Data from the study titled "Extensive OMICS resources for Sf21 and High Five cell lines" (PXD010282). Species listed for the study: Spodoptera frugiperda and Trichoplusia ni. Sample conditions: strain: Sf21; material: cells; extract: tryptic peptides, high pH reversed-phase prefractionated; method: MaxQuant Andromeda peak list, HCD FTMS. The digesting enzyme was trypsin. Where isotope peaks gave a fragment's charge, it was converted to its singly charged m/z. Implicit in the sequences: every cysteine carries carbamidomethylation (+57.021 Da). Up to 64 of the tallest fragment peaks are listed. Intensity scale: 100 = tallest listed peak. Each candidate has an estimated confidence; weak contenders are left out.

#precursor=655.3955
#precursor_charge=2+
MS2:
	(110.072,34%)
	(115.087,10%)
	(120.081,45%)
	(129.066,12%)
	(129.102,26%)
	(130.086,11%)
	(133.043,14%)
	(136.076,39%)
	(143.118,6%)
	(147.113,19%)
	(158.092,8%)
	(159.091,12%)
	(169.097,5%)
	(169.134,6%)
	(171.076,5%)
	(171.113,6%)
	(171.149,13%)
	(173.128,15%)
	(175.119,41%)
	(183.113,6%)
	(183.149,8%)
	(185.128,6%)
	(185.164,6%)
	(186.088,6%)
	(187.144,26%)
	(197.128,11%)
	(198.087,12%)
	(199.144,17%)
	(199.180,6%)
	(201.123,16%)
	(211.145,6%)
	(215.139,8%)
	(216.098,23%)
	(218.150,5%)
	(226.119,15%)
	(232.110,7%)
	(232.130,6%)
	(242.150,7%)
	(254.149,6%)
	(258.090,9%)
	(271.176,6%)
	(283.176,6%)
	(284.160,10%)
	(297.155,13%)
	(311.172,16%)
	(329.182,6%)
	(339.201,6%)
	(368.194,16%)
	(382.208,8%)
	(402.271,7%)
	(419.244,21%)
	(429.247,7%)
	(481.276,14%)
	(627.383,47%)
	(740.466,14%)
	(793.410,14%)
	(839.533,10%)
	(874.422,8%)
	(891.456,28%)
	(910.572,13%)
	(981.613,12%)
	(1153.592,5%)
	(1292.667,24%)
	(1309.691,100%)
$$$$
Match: GASLAAVLPQAALK [0.98]
Chemical formula: C59H104N16O17
Calculated monoisotopic mass: 1308.7765 Da
Matched intensity: 31%
From protein: RecQ-like DNA helicase BLM (LOC118274161, A0A9R0ENU4)
Protein positions: 1173-1186
Order taken from the database: G1-A2, P9-Q10, A11-L13
Annotated peaks: 627.383 (y6), 129.102 (y1-H2O), 216.098 (b3), 147.113 (y1), 368.194 (internal-PQAA), 311.172 (b4-H2O), 481.276 (internal-PQAAL), 740.466 (y7), 297.155 (internal-PQA), 910.572 (y9), 981.613 (y10), 198.087 (b3-H2O), 129.066 (b2), 130.086 (y1-NH3), 839.533 (y8), 382.208 (b5-H2O), 242.150 (internal-AAV), 402.271 (y4), 339.201 (internal-LPQ), 329.182 (b4)